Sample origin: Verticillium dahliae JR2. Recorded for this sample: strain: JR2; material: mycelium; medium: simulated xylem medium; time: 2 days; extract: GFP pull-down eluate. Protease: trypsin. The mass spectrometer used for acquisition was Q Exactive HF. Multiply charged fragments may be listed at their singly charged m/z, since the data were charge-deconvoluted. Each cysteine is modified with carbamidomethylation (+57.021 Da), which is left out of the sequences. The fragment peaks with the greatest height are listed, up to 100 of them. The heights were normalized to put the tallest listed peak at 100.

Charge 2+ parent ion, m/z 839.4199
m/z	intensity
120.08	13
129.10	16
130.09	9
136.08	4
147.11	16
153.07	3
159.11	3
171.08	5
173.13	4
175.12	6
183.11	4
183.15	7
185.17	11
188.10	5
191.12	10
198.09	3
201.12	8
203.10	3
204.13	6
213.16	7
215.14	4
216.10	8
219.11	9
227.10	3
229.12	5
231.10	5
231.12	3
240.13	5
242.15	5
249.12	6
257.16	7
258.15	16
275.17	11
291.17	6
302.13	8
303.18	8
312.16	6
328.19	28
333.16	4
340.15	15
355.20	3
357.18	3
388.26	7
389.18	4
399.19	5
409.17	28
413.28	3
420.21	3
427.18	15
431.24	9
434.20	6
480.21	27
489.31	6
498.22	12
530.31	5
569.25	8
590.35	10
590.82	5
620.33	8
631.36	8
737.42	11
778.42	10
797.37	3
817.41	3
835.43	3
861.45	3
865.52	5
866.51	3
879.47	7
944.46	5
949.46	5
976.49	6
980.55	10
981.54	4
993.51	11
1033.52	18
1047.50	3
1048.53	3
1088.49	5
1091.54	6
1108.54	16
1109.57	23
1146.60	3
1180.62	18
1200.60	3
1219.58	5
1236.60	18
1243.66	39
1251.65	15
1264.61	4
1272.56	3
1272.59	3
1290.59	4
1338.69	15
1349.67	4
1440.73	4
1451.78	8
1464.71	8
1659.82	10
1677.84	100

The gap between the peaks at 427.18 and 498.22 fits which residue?
Spacing 71.04 -> alanine (A), residue mass 71.04.

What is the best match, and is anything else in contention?
  [Gln->pyro-Glu]-QDLSAAEDKFTTLQK - almost certain

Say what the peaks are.
120.08 is imm F; 129.10 is y1-H2O; 130.09 is y1-NH3; 147.11 is y1; 257.16 is y2-H2O; 258.15 is y2-NH3; 275.17 is y2; 312.16 is a3; 340.15 is b3; 388.26 is y3; 399.19 is a4; 409.17 is b4-H2O; 427.18 is b4; 480.21 is b5-H2O; 489.31 is y4; 498.22 is b5; 569.25 is b6; 590.35 is y5; 590.82 is y10^2+; 737.42 is y6; 980.55 is y8; 1088.49 is b10; 1180.62 is y10; 1251.65 is y11; 1272.56 is b12-H2O; 1290.59 is b12; 1338.69 is y12; 1451.78 is y13; 1677.84 is precursor

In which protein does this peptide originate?
Uncharacterized protein (BJF96_g2747, A0AA45ANC5), residues 223 to 237 (other genes whose proteins hold it: 1).

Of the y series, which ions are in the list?
y1, y2, y3, y4, y5, y6, y8, y10, y11, y12 and y13.

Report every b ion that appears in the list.
b3, b4, b5, b6, b10 and b12.